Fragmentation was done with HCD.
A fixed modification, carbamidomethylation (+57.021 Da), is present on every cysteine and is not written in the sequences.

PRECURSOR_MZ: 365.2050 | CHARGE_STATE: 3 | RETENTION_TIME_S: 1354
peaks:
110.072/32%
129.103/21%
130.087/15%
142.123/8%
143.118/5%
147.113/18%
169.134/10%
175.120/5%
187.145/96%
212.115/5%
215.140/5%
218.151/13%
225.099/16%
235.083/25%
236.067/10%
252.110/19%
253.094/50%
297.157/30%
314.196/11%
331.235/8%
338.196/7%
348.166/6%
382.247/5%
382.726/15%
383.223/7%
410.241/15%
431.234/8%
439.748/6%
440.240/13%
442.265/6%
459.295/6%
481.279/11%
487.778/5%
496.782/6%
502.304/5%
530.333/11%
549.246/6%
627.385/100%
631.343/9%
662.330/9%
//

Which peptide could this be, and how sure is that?
1) TIN[+0.9840]HPAQLAK, probability 99%

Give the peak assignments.
- imm(H), 110.072
- y1-H2O, 129.103
- y1-NH3, 130.087
- y1, 147.113
- a2, 187.145
- b2, 215.140
- y2, 218.151
- int. N[+0.9840]H-CO, 225.099
- int. N[+0.9840]H, 253.094
- int. PAQ, 297.157
- y6++, 314.196
- y3, 331.235
- y7++, 382.726
- int. PAQL, 410.241
- y8++, 440.240
- y4-NH3, 442.265
- y4, 459.295
- int. PAQLA, 481.279
- y9++, 496.782
- y5, 530.333
- y6, 627.385

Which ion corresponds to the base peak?
m/z 627.385, ion y6, the last 6 residues (PAQLAK), charge 1+.

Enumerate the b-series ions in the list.
b2.

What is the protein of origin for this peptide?
Voltage-dependent L-type calcium channel subunit beta-3 (CACNB3, P54284), residues 273 to 282.

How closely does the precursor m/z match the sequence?
By calculation the m/z is 365.2049, which means an error of +0.4 ppm.